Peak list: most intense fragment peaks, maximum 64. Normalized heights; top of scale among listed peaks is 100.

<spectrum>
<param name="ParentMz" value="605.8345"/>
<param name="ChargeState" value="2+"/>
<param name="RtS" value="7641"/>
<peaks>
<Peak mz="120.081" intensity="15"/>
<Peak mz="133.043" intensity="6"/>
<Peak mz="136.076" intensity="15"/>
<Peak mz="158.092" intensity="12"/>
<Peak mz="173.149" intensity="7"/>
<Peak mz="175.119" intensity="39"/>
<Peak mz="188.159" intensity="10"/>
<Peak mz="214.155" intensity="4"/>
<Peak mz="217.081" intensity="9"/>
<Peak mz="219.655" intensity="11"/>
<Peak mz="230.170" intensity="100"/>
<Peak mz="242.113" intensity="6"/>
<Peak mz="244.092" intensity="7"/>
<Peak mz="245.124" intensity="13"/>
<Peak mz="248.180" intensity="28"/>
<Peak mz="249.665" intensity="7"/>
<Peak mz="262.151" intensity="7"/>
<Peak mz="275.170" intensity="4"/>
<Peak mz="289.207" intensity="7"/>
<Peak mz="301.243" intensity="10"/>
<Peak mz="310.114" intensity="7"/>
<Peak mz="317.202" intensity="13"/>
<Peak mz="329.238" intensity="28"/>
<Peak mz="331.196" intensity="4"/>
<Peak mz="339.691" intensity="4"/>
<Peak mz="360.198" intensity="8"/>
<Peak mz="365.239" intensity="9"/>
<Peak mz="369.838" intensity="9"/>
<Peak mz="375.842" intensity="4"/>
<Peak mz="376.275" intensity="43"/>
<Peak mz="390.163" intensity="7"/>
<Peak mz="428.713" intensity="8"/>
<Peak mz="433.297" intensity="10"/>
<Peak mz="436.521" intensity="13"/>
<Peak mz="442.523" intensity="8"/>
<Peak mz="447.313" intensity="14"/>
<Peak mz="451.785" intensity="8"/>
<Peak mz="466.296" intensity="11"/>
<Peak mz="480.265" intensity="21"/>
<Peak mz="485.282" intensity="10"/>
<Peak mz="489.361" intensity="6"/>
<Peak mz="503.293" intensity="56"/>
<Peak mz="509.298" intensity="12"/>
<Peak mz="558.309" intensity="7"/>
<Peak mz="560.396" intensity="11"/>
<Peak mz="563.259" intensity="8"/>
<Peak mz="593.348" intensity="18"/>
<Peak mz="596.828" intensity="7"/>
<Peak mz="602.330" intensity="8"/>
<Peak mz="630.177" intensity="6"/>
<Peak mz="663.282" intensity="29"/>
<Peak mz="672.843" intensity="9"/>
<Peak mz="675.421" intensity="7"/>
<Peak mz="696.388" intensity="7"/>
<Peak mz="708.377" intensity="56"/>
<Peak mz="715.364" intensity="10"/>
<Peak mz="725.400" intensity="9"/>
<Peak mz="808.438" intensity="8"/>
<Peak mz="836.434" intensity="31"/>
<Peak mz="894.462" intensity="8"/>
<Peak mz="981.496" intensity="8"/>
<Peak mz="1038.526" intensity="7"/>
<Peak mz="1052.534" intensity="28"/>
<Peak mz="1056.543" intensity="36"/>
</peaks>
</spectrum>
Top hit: [TMT6plex]-SYLDQISR
Est. probability: 0.99
Also possible: none close
PTMs: a TMT 6/10/11-plex tag on the N-terminus
Calculated monoisotopic mass: 1209.6556 Da
Intensity explained: 44%
Backbone bonds with an ion: 7 of 7
Protein match: Proteasome activator complex subunit 3 (PSME3, P61289)
Organism: Homo sapiens
Peptide ends: one end was not made by the enzyme
Order not shown by the fragments: none
Explained peaks:
ion	m/z
y1	175.12
y2	262.15
y4	503.29
y7	894.46
b1	317.20
b2	480.27
b3	593.35
b4	708.38
b5	836.43
y1-NH3	158.09
y2-NH3	245.12
y4-H2O	485.28
a1	289.21
a5	808.44
prec-H2O++	596.83
imm. Y	136.08
tag ion	230.17

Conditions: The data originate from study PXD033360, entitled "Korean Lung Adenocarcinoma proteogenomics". The sample under study is from Homo sapiens. Recorded for this sample: material: lung tissue; clinical group: never-smoker lung adenocarcinoma without EGFR or ALK alteration; extract: tryptic peptides, high-pH reversed-phase fraction, global proteome; fraction: 18. Peptides were produced with trypsin as the protease. Mass spectrometer: Q Exactive. Fragmentation method: HCD.